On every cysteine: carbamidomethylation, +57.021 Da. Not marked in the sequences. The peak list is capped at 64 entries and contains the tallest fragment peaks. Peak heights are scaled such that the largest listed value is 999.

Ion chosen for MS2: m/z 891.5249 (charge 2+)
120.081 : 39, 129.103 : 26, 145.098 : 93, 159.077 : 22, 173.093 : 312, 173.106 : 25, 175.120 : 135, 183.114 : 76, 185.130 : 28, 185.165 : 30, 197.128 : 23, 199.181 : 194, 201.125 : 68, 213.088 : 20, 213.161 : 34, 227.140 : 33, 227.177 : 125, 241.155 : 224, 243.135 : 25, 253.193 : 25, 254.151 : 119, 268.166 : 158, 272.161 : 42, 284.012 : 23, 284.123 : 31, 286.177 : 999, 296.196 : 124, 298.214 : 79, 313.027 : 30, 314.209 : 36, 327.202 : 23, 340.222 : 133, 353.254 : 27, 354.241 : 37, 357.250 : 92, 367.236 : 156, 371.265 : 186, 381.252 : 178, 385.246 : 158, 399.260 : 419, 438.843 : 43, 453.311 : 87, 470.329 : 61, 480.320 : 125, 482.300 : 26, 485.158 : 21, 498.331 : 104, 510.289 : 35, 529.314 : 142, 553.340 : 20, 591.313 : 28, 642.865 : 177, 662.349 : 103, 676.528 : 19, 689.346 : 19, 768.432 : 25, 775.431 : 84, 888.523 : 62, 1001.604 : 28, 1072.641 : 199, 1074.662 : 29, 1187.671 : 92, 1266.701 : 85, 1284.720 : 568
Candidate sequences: {"TALLVPN(+0.98)ALIIATVTDR": "confident"}
Formula: C80H140N20O25
Precursor error: +3.0 ppm
Protein match: GRAM domain-containing protein 2B (GRAMD2B, Q96HH9)
Protein positions: 178-194
Taxon: Homo sapiens
Labelled peaks: 286.177 b3, 1284.720 y12, 399.260 b4, 173.093 b2, 1072.641 y10, 199.181 int. LL-CO, 371.265 a4, 381.252 b4-H2O, 642.865 y12(2+), 268.166 b3-H2O, 385.246 int. IATV, 175.120 y1, 480.320 b5-H2O, 227.177 int. LL, 254.151 int. ATV-H2O, 498.331 b5, 662.349 y6, 145.098 a2, 1187.671 y11, 1266.701 y12-H2O, 775.431 y7, 298.214 int. ALL, 183.114 int. TV-H2O, 201.125 int. TV, 888.523 y8, 272.161 int. ATV, 213.161 int. LV, 284.123 int. PN(+0.98)A, 185.165 int. LV-CO, 1001.604 y9, 591.313 y5, 185.130 int. AL, 197.128 int. VP, 213.088 int. PN(+0.98)

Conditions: The sample was sourced from Homo sapiens. The proteins underwent trypsin digestion. Precursors were fragmented using HCD.